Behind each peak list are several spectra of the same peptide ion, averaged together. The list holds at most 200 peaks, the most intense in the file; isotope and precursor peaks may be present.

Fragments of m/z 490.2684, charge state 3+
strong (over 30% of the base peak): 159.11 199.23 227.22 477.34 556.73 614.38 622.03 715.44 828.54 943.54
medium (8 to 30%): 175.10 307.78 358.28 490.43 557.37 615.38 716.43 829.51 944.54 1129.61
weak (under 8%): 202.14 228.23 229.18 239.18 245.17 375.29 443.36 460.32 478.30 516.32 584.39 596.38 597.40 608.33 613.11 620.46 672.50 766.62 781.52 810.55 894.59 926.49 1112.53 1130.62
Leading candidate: LIIWDLTHQSSR
Certainty: firm, 99%
Elemental formula: C66H105N19O19
Calculated monoisotopic mass: 1467.7834 Da
Matched intensity: 87%
Order not fixed by the main ion series: Q9-S11
Labelled peaks: 175.10 y1; 477.34 y4; 614.38 y5; 307.78 y5²⁺; 715.44 y6; 358.28 y6²⁺; 828.54 y7; 943.54 y8; 1129.61 y9; 622.03 y10²⁺; 227.22 b2; 460.32 y4-NH3; 596.38 y5-H2O; 597.40 y5-NH3; 926.49 y8-NH3; 613.11 y10-H2O²⁺; 199.23 a2; 159.11 W immonium; 478.30 y4 iso1; 615.38 y5 iso1; 716.43 y6 iso1; 829.51 y7 iso1; 944.54 y8 iso1; 1130.62 y9 iso1

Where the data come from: Material from Zea mays was analysed. Frag. method: HCD. Low-resolution MS/MS; allow 0.5 m/z on fragment masses.